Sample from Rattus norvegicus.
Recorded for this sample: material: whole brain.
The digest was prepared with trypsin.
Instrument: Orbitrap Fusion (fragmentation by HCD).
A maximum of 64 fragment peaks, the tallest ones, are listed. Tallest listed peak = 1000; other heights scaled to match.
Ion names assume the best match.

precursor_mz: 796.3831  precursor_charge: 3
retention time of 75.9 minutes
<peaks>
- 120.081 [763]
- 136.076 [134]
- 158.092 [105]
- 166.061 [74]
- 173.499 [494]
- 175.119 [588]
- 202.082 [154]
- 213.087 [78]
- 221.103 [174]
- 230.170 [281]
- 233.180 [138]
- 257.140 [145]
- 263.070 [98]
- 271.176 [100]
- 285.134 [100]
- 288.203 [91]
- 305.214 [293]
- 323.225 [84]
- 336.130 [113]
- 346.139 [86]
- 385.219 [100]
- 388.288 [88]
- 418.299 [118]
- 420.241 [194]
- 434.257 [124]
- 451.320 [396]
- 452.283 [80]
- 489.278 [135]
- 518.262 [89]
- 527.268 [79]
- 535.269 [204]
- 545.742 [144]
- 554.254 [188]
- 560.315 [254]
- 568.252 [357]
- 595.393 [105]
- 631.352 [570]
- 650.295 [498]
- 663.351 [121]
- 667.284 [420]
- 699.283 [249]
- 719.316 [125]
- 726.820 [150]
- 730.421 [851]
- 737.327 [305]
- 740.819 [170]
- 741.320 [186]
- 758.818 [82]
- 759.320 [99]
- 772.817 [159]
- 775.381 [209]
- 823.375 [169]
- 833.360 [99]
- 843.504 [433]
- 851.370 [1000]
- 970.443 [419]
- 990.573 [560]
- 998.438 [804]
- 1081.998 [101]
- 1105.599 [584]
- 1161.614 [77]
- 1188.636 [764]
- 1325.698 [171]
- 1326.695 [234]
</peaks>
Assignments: F immonium 120.081, y1-NH3 158.092, y1 175.119, int(SN) 202.082, int(FH-CO) 257.140, int(M[+15.9949]D) 263.070, y2-NH3 271.176, int(FH) 285.134, y2 288.203, tag ion 305.214, y3-NH3 385.219, b1 420.241, y4 489.278, b2 535.269, y5 560.315, b7++ 568.252, y6 631.352, b3 650.295, b9++ 699.283, b4-H2O 719.316, y7 730.421, b4 737.327, b10++ 772.817, a5 823.375, b5-H2O 833.360, y8 843.504, b5 851.370, a6 970.443, y9 990.573, b6 998.438, y10 1105.599, y11-CH4SO 1188.636, y12-CH4SO 1325.698, y12-CH4SO M+1 1326.695
Rank 1: [+304.2071]-DDDSNFHM[+15.9949]DFIVAASNLR (prob. 99%)
Mods: a TMTpro tag on the N-terminus and oxidation on M8
Formula: C96[13C]7H156N26[15N]2O35S
Monoisotopic mass: 2386.1184 Da
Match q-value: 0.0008
Precursor neutral mass: 2386.127 Da
Order not fixed by the main ion series: S15-N16